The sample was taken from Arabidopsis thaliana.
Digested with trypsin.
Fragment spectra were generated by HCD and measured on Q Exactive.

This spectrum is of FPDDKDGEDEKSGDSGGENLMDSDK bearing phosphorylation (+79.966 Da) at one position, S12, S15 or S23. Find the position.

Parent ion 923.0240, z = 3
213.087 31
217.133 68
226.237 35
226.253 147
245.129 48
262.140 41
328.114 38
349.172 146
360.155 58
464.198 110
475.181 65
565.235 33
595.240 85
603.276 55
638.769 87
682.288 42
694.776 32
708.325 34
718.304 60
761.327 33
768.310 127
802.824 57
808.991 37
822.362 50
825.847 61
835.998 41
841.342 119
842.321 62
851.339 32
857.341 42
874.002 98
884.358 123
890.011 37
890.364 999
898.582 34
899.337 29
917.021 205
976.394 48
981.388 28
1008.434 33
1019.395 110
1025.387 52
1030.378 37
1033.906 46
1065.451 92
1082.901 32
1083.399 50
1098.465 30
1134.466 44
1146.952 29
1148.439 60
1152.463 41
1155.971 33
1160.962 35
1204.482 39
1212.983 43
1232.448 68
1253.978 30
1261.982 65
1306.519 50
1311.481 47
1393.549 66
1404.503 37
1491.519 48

On the basis of b12++ at 682.288, b14++ at 768.310 and y11 at 1232.448, the site that fits is S15, not S12. y3 at 349.172, y4 at 464.198 and y10 at 1065.451 can be explained by S15 but not by S23. It sits on S15: FPDDKDGEDEKSGDS[Phospho]GGENLMDSDK.

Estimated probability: 0.99
Peak identities: 213.09: internal-PD | 217.13: a2 | 245.13: b2 | 262.14: y2 | 328.11: internal-PDD | 349.17: y3 | 360.16: b3 | 464.20: y4 | 475.18: b4 | 595.24: y5 | 603.28: b5 | 638.77: b11++ | 682.29: b12++ | 708.33: y6 | 718.30: b6 | 761.33: y15-H3PO4++ | 768.31: b14++ | 802.82: b15-H3PO4++ | 822.36: y7 | 825.85: y16-H3PO4++ | 874.00: y24+++ | 890.36: p-H3PO4+++ | 917.02: p-H2O+++ | 976.39: y19-H3PO4++ | 981.39: b19-H3PO4++ | 1008.43: y9 | 1019.40: b9 | 1025.39: y19++ | 1030.38: b19++ | 1033.91: y20-H3PO4++ | 1065.45: y10 | 1082.90: y20++ | 1083.40: y20++ isotope | 1134.47: y11-H3PO4 | 1146.95: y21++ | 1148.44: b10 | 1160.96: b22-H3PO4++ | 1204.48: b23-H3PO4++ | 1212.98: y23-H3PO4++ | 1232.45: y11 | 1261.98: y23++ | 1306.52: y13-H3PO4 | 1393.55: y14-H3PO4 | 1404.50: y13 | 1491.52: y14